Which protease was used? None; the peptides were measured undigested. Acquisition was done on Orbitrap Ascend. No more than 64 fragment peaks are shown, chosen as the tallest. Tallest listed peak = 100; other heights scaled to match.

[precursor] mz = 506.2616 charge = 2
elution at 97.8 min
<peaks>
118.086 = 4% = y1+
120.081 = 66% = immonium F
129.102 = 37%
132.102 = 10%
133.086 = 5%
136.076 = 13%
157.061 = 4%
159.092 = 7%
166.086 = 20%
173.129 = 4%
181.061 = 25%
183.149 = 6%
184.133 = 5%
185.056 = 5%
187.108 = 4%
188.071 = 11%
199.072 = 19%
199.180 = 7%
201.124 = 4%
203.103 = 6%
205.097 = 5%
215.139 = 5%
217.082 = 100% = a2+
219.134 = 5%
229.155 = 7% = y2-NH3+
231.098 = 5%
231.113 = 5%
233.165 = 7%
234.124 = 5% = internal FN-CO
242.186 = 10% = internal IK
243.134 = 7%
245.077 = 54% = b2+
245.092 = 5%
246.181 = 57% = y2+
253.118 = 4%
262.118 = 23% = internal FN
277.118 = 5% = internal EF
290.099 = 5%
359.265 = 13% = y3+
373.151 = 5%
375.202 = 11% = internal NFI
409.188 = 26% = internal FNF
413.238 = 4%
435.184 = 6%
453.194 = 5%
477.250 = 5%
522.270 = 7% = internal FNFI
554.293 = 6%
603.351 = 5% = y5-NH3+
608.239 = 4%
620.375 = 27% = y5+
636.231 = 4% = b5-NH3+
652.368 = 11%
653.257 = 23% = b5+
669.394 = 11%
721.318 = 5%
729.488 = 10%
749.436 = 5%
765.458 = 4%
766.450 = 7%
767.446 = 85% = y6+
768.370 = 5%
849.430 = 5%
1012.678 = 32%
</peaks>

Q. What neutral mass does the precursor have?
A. 1010.509 Da, obtained as 2 × (m/z − 1.00728).

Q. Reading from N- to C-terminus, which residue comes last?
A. Valine, i.e. V.

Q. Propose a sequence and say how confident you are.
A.
  DEFNFIKV, near certain, 99%

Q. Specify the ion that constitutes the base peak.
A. The ion a2+ gives the peak at m/z 217.082; it corresponds to the first 2 residues (DE), charge 1+, minus CO.